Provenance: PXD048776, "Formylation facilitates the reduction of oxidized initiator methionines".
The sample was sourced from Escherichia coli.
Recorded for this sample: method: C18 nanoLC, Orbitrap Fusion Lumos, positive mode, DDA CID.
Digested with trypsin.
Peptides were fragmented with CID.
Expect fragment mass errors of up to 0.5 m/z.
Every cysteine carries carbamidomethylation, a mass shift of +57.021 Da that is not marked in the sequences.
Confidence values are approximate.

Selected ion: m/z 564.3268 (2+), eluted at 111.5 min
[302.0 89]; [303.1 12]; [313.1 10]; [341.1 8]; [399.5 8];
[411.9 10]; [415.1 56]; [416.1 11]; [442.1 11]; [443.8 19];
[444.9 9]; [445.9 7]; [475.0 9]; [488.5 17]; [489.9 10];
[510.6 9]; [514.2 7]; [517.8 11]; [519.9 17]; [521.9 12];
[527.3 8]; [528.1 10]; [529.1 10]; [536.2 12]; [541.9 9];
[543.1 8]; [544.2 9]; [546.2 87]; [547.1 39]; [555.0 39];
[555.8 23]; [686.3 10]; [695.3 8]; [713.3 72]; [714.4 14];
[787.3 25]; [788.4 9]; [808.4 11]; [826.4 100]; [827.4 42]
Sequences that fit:
* ALGVTTGILPW (prob. 99%)
Modifications: none; Chemical formula: C54H86N12O14; Theoretical neutral mass: 1126.6386 Da; Cleavages seen: 5 of 10; Residues whose order the peaks leave open: A1-V4, T6-G7, P10-W11
What each peak is:
y2	302.0
a4	313.1
b4	341.1
y3	415.1
y3 isotope	416.1
b5	442.1
y4	528.1
prec-18^2	555.0
y6	686.3
b8-18	695.3
b8	713.3
b8 isotope	714.4
y7	787.3
y7 isotope	788.4
b9-18	808.4
b9	826.4
b9 isotope	827.4